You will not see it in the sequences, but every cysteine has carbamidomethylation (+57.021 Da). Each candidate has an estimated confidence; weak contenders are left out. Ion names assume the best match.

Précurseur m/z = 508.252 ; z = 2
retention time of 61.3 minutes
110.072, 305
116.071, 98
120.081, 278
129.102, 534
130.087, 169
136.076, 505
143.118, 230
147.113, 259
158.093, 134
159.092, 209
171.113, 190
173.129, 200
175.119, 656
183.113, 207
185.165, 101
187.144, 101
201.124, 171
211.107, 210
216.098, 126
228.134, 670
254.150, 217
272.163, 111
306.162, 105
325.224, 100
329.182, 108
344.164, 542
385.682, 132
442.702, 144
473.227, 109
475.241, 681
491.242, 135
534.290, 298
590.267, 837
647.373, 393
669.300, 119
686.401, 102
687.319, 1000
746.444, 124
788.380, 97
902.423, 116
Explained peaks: y1 +R (175.119), y4 +GGW (475.241), y5 +N[Deamidated] (590.267), y6 +P (687.319), y6^2 (344.164), b2 +LN (228.134), b3 +T (329.182), y1-NH3 (158.093), y7-H2O^2 (385.682), y8-H2O^2 (442.702), b2-NH3 (211.107), internal-NT (216.098), immonium W (159.092)
Proposed peptide: LNTPN[Deamidated]GGWR
Confidence: 0.99
Alternative assignments: none
Mods: deamidation on N5 | Calculated mass: 1014.4883 Da | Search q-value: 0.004 | Protein: Large ribosomal subunit protein uL30 (DPMN_069956, A0A9D3Z553) | Residues: 209-217 | Neutral mass: 1014.489 Da | Order taken from the database: L1-N2, G6-W8

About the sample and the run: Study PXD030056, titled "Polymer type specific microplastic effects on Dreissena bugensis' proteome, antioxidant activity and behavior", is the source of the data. Sample source (organism): Dreissena rostriformis bugensis. The sample: material: digestive gland. Digestion enzyme: trypsin. What were the spectra measured on? Q Exactive HF-X.